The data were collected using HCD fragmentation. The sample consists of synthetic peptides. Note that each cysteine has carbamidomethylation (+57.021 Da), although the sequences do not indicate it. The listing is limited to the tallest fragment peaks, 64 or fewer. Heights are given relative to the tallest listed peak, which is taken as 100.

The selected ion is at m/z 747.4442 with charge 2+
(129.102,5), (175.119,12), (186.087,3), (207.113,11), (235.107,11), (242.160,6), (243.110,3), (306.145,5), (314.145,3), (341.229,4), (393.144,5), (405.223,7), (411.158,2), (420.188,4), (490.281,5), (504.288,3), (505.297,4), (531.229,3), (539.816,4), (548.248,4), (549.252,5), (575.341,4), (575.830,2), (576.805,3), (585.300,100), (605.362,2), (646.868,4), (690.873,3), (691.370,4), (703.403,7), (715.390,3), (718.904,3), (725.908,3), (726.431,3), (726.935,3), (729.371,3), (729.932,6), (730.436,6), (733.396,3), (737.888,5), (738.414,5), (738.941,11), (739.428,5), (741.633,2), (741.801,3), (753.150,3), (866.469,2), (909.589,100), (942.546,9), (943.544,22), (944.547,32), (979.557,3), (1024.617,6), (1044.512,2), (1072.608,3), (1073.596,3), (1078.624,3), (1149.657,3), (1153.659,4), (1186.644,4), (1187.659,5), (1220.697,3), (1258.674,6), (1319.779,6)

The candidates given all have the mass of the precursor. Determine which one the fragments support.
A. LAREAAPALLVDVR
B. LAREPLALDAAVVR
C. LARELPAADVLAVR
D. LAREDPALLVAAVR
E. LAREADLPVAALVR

The answer is D, LAREDPALLVAAVR. Count the b and y ions that match: 6 for A, 8 for B, 8 for C, 15 for D and 7 for E.

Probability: 99%
Annotated peaks: 175.119 [y1] | 341.229 [b3] | 490.281 [b9^2+] | 539.816 [b10^2+] | 575.341 [b11^2+] | 585.300 [b5] | 646.868 [y12-NH3^2+] | 866.469 [b8] | 909.589 [y9] | 979.557 [b9] | 1024.617 [y10] | 1078.624 [b10] | 1149.657 [b11] | 1153.659 [y11] | 1220.697 [b12] | 1319.779 [b13]